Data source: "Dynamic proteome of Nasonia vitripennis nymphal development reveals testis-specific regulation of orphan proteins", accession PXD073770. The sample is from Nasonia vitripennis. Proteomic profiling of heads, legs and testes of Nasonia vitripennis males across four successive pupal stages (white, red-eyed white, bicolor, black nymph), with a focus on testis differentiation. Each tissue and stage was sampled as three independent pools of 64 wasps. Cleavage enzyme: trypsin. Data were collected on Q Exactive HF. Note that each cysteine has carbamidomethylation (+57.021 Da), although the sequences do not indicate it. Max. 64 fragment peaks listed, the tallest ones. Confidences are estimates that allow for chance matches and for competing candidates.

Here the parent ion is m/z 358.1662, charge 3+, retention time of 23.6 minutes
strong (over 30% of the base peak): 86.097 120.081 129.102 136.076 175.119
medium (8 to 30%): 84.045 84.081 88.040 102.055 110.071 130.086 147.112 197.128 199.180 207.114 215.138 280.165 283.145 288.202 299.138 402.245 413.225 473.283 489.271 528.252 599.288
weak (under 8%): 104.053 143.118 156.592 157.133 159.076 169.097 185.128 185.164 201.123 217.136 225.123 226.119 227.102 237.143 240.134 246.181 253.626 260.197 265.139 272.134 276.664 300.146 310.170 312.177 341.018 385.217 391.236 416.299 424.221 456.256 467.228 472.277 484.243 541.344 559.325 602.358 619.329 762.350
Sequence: FYYADTHR, 99%
PTMs: none
Backbone bonds with an ion: 6 of 7
Interpreted peaks: D immonium at 88.040 | H immonium at 110.071 | F immonium at 120.081 | Y immonium at 136.076 | y2++ at 156.592 | y1+ at 175.119 | y3++ at 207.114 | a2+ at 283.145 | y5++ at 300.146 | y2+ at 312.177 | y3+ at 413.225 | y4+ at 528.252 | y5+ at 599.288 | y6+ at 762.350